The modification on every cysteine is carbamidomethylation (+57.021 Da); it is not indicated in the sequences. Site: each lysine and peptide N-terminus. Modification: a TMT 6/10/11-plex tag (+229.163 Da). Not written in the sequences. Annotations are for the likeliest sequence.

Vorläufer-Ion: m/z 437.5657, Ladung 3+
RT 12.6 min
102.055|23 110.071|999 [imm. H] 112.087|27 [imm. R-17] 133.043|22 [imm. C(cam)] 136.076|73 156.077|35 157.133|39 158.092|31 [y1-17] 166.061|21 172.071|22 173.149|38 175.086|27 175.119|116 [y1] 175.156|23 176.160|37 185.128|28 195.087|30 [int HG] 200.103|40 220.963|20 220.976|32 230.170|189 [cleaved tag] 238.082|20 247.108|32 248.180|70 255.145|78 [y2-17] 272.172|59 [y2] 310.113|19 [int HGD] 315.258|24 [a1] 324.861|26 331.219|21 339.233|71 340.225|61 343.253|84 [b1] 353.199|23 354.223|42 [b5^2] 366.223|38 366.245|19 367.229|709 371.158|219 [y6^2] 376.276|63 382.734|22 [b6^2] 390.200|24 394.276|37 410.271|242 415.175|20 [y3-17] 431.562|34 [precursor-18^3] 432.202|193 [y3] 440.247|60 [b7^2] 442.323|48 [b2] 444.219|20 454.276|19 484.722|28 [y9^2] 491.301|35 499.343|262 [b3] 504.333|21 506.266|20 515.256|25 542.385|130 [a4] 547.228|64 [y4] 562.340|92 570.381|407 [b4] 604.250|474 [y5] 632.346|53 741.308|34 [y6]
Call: LVGAHGDCPR
Chance of being right: 99%
Lower-ranked matches: nothing close
Mods: only the fixed ones
Elemental formula: C52[13C]4H92N17[15N]O16S
Calculated mass: 1309.6764 Da
Precursor mass error: -0.9 ppm
Intensity explained: 63%
Bond coverage: 9 of 9
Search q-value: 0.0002
Stretches of unproven order: none

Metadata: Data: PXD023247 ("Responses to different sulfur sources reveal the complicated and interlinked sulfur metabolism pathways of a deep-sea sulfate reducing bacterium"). The biological source of the sample is Oceanidesulfovibrio marinus. Sample conditions: run type: fraction series; strain: CS1; material: cells. Cleaved with trypsin. Precursors were fragmented using HCD; instrument: Q Exactive Plus.